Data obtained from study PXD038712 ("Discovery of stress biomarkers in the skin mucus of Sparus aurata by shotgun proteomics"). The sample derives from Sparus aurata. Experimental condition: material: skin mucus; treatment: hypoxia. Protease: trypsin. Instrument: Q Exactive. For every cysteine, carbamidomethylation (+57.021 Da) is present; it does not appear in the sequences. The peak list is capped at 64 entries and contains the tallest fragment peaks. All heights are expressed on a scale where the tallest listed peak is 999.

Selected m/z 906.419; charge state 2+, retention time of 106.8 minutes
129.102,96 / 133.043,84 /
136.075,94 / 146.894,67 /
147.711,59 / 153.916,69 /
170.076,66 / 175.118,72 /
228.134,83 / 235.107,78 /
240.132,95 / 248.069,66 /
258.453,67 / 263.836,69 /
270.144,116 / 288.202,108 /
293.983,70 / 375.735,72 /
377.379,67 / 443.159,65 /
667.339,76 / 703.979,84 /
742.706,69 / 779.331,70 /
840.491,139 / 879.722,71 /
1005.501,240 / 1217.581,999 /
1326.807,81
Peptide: FSSCLPDSQELMEIR
Conf.: 90%
Mods: only the fixed ones
Chemical formula: C76H122N20O27S2
Calculated mass: 1810.8230 Da
Cleavages seen: 5 of 14
Protein: Golgi-specific brefeldin A-resistance guanine nucleotide exchange factor 1 (GBF1, A0A671UFB0)
Residues: 681-695
Organism: Sparus aurata
Order not fixed by the main ion series: F1-S2, S3-L5, P6-D7, S8-E13
Peaks accounted for:
133.043: immonium C(cam)
175.118: y(1)
235.107: b(2)
248.069: int(SC)
288.202: y(2)
1005.501: y(8)
1217.581: y(10)